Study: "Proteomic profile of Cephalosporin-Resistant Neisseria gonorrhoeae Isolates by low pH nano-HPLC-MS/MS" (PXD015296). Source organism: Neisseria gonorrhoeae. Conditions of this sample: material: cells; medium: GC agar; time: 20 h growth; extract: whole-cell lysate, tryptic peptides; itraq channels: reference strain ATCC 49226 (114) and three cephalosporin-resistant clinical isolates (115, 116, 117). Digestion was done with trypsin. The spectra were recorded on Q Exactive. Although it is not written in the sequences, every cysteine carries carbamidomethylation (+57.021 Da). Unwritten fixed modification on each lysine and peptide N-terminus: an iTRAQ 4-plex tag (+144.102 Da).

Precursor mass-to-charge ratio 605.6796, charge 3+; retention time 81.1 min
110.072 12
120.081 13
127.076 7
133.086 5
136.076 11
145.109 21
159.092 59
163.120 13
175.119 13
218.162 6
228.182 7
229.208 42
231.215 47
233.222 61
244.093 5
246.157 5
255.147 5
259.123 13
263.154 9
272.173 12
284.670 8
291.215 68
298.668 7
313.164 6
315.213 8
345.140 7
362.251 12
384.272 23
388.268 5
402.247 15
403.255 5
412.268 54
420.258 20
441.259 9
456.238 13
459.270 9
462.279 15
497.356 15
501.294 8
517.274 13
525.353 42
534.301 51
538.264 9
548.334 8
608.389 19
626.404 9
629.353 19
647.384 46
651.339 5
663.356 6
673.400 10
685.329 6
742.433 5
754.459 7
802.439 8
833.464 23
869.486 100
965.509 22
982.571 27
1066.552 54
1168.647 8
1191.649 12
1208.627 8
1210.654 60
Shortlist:
  GPLLTQDLWLNEK [confident, 99%]
Formula: C78[13C]6H135N19[15N]2O23
Explained intensity: 51%
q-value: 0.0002
Protein match: Catalase (katA, Q59602)
Species: Neisseria gonorrhoeae
Matched peaks:
  145.109 tag ion
  159.092 immonium W
  244.093 int. QD
  291.215 y1
  345.140 int. TQD
  384.272 a3
  402.247 y2-H2O
  412.268 b3
  420.258 y2
  497.356 a4
  517.274 y3-NH3
  525.353 b4
  534.301 y3
  608.389 b5-H2O
  626.404 b5
  647.384 y4
  754.459 b6
  833.464 y5
  869.486 b7
  982.571 b8
  1168.647 b9